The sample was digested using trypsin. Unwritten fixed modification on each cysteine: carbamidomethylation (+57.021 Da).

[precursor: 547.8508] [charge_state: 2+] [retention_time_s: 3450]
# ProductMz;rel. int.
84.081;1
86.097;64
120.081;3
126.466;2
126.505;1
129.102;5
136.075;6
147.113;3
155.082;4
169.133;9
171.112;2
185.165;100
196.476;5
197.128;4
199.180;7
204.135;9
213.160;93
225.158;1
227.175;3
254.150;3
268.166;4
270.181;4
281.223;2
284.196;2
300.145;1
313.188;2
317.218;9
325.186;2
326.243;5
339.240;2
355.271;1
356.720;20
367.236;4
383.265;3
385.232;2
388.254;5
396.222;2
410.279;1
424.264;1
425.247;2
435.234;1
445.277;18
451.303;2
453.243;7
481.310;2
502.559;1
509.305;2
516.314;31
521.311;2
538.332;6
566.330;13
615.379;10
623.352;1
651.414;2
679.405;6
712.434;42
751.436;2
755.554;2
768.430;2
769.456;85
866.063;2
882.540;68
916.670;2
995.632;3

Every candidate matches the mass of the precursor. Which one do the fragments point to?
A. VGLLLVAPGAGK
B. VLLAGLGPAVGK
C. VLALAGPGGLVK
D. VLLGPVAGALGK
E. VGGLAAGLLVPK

VLLGPVAGALGK, listed as D. How many b and y ions does each candidate match? 7 for A, 8 for B, 6 for C, 16 for D and 2 for E.

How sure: 99%
Annotation:
imm(K-NH3) 84.081
imm(L/I) 86.097
y1-H2O 129.102
y1 147.113
int. GP 155.082
int. PV-CO 169.133
int. LG 171.112
a2 185.165
int. PV 197.128
int. LL-CO 199.180
y2 204.135
b2 213.160
int. LL 227.175
int. GPV 254.150
int. LGP 268.166
int. LLG 284.196
int. AGAL 313.188
y3 317.218
int. GPVA 325.186
b3 326.243
a4 355.271
y8++ 356.720
int. LGPV 367.236
b4 383.265
y9++ 385.232
y4 388.254
int. PVAGA 396.222
y5 445.277
int. PVAGAL 509.305
y6 516.314
y7 615.379
y8 712.434
y9 769.456
y10 882.540
y11 995.632